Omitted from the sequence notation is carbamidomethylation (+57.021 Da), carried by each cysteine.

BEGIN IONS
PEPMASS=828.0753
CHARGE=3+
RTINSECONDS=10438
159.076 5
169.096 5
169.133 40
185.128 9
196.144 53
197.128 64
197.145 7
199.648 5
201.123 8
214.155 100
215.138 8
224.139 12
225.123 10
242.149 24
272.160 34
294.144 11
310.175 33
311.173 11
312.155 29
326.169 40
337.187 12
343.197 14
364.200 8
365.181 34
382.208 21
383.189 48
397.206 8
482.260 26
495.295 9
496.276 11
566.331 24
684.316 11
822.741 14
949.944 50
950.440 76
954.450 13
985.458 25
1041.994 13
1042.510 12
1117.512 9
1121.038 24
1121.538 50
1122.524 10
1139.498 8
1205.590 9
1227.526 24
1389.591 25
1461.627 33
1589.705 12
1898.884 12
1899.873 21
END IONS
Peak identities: SA internal 159.076 | AP internal 169.096 | PV-CO internal 169.133 | AL internal 185.128 | PV internal 197.128 | IS internal 201.123 | a2 214.155 | b2-H2O 224.139 | b2-NH3 225.123 | b2 242.149 | ISA internal 272.160 | y2 310.175 | b3-H2O 311.173 | b3-NH3 312.155 | SALA internal 343.197 | b4-H2O 382.208 | b4-NH3 383.189 | y4 482.260 | b5-H2O 495.295 | b5-NH3 496.276 | b6-H2O 566.331 | y6 684.316 | y17²⁺ 949.944 | y17²⁺ isotope 950.440 | y9 954.450 | y18²⁺ 985.458 | y19²⁺ 1041.994 | y10 1117.512 | y21²⁺ 1121.038 | y21²⁺ isotope 1121.538 | y17 1898.884 | y17 isotope 1899.873
First choice: QISALAPVEIAYSYGNVSDTAYK with a sodium ion in place of a proton (+21.982 Da) (unlocalised) (uncertain)
Neutral mass: 2481.204 Da

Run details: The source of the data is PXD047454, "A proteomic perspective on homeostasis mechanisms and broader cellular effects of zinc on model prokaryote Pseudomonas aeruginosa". This sample is of Pseudomonas aeruginosa PAO1 origin. Recorded for this sample: material: cells; medium: M9 minimal medium; time: 16 h (mid-log phase). The digest was prepared with trypsin. Instrument of acquisition: Q Exactive.